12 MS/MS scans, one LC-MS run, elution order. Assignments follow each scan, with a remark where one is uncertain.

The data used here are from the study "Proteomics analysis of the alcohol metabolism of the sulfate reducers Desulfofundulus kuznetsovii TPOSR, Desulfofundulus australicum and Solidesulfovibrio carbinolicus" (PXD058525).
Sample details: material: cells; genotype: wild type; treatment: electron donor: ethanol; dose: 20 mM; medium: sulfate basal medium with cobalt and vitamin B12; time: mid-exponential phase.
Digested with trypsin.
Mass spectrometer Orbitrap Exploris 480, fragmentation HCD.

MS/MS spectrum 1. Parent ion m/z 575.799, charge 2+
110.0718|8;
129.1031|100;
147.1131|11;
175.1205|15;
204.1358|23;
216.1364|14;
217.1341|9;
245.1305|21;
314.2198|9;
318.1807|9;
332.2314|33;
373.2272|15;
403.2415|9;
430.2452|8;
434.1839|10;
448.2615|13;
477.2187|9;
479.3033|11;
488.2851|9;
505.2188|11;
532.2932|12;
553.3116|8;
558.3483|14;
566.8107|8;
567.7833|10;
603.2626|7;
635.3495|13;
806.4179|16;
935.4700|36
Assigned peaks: 129.10 (y1-H2O), 935.47 (y9), 204.14 (y2), 806.42 (y8), 216.14 (b2), 635.35 (y6), 532.29 (y10++), 147.11 (y1), 318.18 (y3), 488.29 (y5)
Peptide matches:
1. SKEGNFGINGK (prob. 99%)
Calculated mass: 1149.5778 Da | Cleavages seen: 8 of 10 | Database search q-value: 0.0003 | Measured neutral mass: 1149.583 Da

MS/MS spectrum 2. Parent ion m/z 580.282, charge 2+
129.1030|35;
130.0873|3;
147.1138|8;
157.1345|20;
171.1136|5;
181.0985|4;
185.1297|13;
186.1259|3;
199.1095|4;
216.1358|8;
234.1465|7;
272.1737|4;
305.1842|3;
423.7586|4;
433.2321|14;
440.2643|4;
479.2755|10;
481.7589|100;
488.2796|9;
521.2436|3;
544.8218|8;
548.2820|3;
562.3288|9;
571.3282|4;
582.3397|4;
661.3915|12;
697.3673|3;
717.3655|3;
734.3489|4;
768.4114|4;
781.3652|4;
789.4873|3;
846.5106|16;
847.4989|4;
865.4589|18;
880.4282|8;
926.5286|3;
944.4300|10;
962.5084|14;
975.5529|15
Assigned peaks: 129.10 (y1-H2O), 944.43 (y7), 880.43 (y7-CH4SO), 147.11 (y1), 216.14 (b2), 199.11 (b2-NH3), 781.37 (y6), 548.28 (precursor-CH4SO++), 717.37 (y6-CH4SO), 130.09 (y1-NH3), 521.24 (y4)
Peptide matches:
1. SKYM[Oxidation]IQMDK (prob. 85%)
Calculated mass: 1158.5413 Da | Cleavages seen: 4 of 8 | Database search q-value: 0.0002 | Measured neutral mass: 1158.549 Da
Likely co-fragmented peptide: ALEGKVSGLASK, charge 2, m/z 580.34; its peaks: 185.13 (b2), 234.15 (y2), 305.18 (y3), 562.33 (y6), 661.39 (y7), 789.49 (y8), 846.51 (y9), 975.55 (y10)

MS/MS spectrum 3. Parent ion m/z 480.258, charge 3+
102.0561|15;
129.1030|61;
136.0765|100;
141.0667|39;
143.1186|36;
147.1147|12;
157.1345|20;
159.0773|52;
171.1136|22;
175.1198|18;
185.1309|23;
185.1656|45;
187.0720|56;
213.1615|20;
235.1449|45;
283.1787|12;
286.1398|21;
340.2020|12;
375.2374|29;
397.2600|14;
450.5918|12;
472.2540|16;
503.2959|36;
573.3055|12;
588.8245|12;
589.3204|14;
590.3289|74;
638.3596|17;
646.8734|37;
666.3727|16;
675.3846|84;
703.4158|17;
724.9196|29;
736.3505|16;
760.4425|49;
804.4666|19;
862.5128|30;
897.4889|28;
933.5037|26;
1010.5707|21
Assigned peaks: 136.08 (Imm-Y), 590.33 (y5), 235.14 (a2), 503.30 (y4), 375.24 (y3), 933.50 (y8), 804.47 (y7), 175.12 (y1), 638.36 (y11++), 703.42 (y6), 736.35 (b6), 102.06 (Imm-E), 589.32 (y10++ isotope), 573.31 (y5-NH3), 588.82 (y10++)
Peptide matches:
1. YVDKETLSQSLR (prob. 99%)
Calculated mass: 1437.7464 Da | Cleavages seen: 9 of 11 | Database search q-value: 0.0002 | Measured neutral mass: 1437.752 Da

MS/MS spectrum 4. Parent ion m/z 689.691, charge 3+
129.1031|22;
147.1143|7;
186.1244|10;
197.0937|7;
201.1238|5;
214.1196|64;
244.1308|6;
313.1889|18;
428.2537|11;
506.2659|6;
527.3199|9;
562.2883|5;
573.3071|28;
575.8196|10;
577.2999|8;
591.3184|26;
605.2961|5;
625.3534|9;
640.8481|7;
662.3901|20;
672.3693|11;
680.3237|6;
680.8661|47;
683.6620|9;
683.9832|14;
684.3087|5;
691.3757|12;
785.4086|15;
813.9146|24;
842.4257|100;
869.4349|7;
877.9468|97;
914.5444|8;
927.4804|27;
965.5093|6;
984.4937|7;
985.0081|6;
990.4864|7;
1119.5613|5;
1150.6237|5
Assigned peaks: 842.43 (y17++), 877.95 (y18++), 214.12 (b2), 927.48 (y19++), 813.91 (y16++), 313.19 (b3), 785.41 (y15++), 691.38 (y13++), 186.12 (a2), 640.85 (y12++), 197.09 (b2-NH3), 984.49 (y20++), 869.43 (y18-NH3++), 201.12 (internal IS)
Peptide matches:
1. VNVAGGGMTGQAEAVRHGISR (prob. 90%)
Calculated mass: 2066.0440 Da | Cleavages seen: 8 of 20 | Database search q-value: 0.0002 | Measured neutral mass: 2066.051 Da

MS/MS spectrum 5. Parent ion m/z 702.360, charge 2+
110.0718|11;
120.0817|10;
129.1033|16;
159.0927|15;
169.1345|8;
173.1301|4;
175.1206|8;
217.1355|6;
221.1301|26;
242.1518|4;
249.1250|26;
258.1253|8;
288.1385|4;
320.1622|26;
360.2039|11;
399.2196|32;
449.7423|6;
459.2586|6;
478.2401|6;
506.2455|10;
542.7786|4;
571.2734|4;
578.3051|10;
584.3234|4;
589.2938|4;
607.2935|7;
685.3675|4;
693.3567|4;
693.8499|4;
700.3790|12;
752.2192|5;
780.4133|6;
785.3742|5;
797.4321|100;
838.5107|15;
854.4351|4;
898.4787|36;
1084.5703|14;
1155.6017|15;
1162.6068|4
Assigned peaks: 797.43 (y7), 898.48 (y8), 399.22 (y7++), 249.13 (b2), 320.16 (b3), 221.13 (a2), 159.09 (Imm-W), 1155.60 (y10), 1084.57 (y9), 700.38 (y6), 360.20 (y3), 120.08 (Imm-F), 578.31 (y10++), 506.25 (b4), 175.12 (y1), 258.13 (internal AW), 607.29 (b5), 449.74 (y8++), 780.41 (y7-NH3), 542.78 (y9++), 693.36 (precursor-H2O++), 288.14 (internal WT), 693.85 (precursor-NH3++)
Peptide matches:
1. TFAWTPPKDANR (prob. 99%)
Calculated mass: 1402.6993 Da | Cleavages seen: 7 of 11 | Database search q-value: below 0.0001 | Measured neutral mass: 1402.705 Da

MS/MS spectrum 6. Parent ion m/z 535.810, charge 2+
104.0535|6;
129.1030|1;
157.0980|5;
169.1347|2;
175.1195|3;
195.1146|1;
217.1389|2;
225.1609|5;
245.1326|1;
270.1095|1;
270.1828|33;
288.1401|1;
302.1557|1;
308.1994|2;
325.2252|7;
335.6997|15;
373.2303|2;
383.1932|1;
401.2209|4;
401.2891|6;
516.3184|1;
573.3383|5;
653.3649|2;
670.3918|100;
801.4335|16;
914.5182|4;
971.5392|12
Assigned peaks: 670.39 (y6), 270.18 (b3), 801.43 (y7), 335.70 (y6++), 971.54 (y9), 104.05 (Imm-M), 401.29 (y3), 573.34 (y5), 157.10 (b2), 401.22 (b4), 914.52 (y8), 175.12 (y1), 653.36 (y6-NH3), 217.14 (internal LM-CO), 373.23 (a4), 245.13 (internal LM), 129.10 (a2), 516.32 (y4), 270.11 (internal PGD), 383.19 (internal PGDL), 302.16 (internal GLM)
Peptide matches:
1. VGLMPGDLLR (prob. 99%)
Calculated mass: 1069.5954 Da | Cleavages seen: 8 of 9 | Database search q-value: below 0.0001 | Measured neutral mass: 1069.605 Da

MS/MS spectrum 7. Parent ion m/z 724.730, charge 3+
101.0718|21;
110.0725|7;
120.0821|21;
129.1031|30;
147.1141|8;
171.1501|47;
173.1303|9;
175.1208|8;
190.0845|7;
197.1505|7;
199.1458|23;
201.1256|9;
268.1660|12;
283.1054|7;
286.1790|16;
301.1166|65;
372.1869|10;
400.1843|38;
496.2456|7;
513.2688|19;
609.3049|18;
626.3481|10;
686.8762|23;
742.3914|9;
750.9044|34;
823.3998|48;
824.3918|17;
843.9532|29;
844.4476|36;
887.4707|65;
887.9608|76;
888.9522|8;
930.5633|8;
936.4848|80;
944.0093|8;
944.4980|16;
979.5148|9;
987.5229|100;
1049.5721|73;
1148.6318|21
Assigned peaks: 987.52 (y17++), 887.47 (b8), 171.15 (a2), 844.45 (y14++ isotope), 750.90 (y13++), 843.95 (y14++), 686.88 (y12++), 199.15 (b2), 101.07 (Imm-Q), 286.18 (b3), 268.17 (b3-H2O), 742.39 (y13-NH3++), 944.01 (y16++), 175.12 (y1)
Peptide matches:
1. VVSLSWQSNESGLILPMRR (prob. 90%)
Calculated mass: 2171.1521 Da | Cleavages seen: 7 of 18 | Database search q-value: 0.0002 | Measured neutral mass: 2171.168 Da

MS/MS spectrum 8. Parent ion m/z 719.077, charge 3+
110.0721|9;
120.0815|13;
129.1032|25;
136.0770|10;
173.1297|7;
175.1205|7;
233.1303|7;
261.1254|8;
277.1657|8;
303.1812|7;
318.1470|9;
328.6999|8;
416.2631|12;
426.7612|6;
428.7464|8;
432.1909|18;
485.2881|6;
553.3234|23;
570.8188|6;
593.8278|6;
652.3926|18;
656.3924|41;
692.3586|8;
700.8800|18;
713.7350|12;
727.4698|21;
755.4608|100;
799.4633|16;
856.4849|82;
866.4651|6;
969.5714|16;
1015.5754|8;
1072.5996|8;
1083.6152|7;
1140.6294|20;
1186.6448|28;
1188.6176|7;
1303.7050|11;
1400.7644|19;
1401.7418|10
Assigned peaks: 755.46 (b7), 856.48 (y7), 656.39 (b6), 1186.64 (b11), 553.32 (y4), 727.47 (a7), 1140.63 (y10), 1400.76 (y12), 432.19 (internal PYGN), 652.39 (y5), 700.88 (y12++), 799.46 (y6), 969.57 (y8), 120.08 (Imm-F), 416.26 (y3), 1303.71 (y11), 136.08 (Imm-Y), 318.15 (internal PYG), 110.07 (Imm-H), 1015.58 (b9), 1072.60 (b10), 428.75 (y7++), 277.17 (y4++), 328.70 (b6++), 261.13 (internal PY), 175.12 (y1), 233.13 (internal PY-CO), 303.18 (y2), 1083.62 (y9), 426.76 (b8++), 570.82 (y10++), 485.29 (y8++), 593.83 (b11++)
Peptide matches:
1. ARPLFAVPYGNIGFVHLQR (prob. 99%)
Calculated mass: 2154.1851 Da | Cleavages seen: 13 of 18 | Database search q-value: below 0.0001 | Measured neutral mass: 2154.209 Da

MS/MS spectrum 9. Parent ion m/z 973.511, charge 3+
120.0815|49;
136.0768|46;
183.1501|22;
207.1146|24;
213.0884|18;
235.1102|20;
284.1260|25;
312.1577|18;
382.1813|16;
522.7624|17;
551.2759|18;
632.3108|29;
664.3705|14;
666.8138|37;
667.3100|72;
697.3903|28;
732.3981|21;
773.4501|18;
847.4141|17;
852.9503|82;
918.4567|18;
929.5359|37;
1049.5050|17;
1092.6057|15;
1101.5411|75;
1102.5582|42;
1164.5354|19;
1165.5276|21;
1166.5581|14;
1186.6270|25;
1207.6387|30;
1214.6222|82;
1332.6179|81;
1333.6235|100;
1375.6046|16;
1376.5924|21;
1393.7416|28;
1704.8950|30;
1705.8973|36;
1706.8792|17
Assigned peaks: 852.95 (y15++), 1214.62 (b12), 1101.54 (b11), 136.08 (Imm-Y), 1705.90 (y15 isotope), 1704.90 (y15), 1207.64 (y10), 1393.74 (y12), 1186.63 (a12), 312.16 (internal PDV), 551.28 (b11++), 773.45 (y6), 522.76 (b10++), 1092.61 (y9)
Peptide matches:
1. DERPLAAGYAGIPDVSVDYGVVEKLER (prob. 90%)
Calculated mass: 2917.4822 Da | Cleavages seen: 7 of 26 | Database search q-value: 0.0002 | Measured neutral mass: 2917.511 Da
Likely co-fragmented peptide: AYFFDDKGGSTEGPIPADMADDVETLR, charge 3, m/z 973.11; its peaks: 235.11 (b2), 382.18 (b3), 732.40 (y6), 918.46 (y8), 1049.51 (y9), 1164.54 (y10), 1332.62 (y12)

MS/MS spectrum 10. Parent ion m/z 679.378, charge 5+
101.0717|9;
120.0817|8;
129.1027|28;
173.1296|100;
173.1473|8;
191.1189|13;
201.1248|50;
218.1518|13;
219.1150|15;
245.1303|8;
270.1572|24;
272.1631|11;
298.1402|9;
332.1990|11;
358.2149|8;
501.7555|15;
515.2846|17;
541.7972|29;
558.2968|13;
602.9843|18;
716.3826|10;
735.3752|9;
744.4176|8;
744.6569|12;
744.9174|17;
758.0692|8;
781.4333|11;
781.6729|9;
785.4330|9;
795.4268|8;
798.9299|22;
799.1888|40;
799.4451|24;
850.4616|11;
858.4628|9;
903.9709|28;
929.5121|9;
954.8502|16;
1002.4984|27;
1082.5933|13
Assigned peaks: 173.13 (a2), 201.12 (b2), 541.80 (y11++), 903.97 (y19++), 129.10 (y1-H2O), 602.98 (y19+++), 515.28 (y5), 219.12 (internal AF), 191.12 (internal AF-CO), 1082.59 (y11), 218.15 (y2), 272.16 (b3), 332.20 (internal AFI), 298.14 (internal PAE), 120.08 (Imm-F)
Peptide matches:
1. TVAFIVDVTKALEAKPAAVAEDAPAEAAKPAEAK (prob. 60%)
Measured neutral mass: 3391.854 Da

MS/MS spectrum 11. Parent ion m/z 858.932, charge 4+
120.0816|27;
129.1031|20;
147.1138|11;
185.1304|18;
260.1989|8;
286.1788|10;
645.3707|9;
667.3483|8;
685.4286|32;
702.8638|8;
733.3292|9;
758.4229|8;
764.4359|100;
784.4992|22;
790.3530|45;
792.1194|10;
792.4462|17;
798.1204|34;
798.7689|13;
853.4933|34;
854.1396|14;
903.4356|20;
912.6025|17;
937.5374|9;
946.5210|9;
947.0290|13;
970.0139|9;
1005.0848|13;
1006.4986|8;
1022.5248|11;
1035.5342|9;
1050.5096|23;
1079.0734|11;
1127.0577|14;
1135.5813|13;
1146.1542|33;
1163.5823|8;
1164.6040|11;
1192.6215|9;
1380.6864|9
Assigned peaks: 790.35 (y6), 120.08 (Imm-F), 1050.51 (y8), 903.44 (y7), 1127.06 (b21-NH3++), 1135.58 (b21++), 1164.60 (b10), 733.33 (y5), 1380.69 (b12), 1163.58 (y9)
Peptide matches:
1. GLIGYRDEFLTDTKGTGIMNSIFLGYEEHR (prob. 60%)
Measured neutral mass: 3431.699 Da

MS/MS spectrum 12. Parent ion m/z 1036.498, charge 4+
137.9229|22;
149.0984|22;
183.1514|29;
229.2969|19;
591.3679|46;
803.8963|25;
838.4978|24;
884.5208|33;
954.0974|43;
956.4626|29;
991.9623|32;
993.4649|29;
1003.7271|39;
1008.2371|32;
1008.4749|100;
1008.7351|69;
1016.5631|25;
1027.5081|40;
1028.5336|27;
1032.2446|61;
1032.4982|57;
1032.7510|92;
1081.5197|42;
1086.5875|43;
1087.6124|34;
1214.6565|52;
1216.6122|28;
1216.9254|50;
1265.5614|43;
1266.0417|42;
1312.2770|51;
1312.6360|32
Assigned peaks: 1032.75 (precursor-NH3++++ 2nd isotope), 1032.24 (precursor-NH3++++), 1032.50 (precursor-NH3++++ isotope), 1214.66 (y11), 591.37 (y5), 1265.56 (b23++), 1086.59 (y10), 1027.51 (b19++), 884.52 (y8), 991.96 (b18++), 1008.24 (y37++++), 956.46 (b17++), 183.15 (a2), 803.90 (b14++)
Peptide matches:
1. LPADVTEELSRHEEGFTAAMDDDLNTAQAMGHVFGLVR (prob. 60%)
Measured neutral mass: 4141.963 Da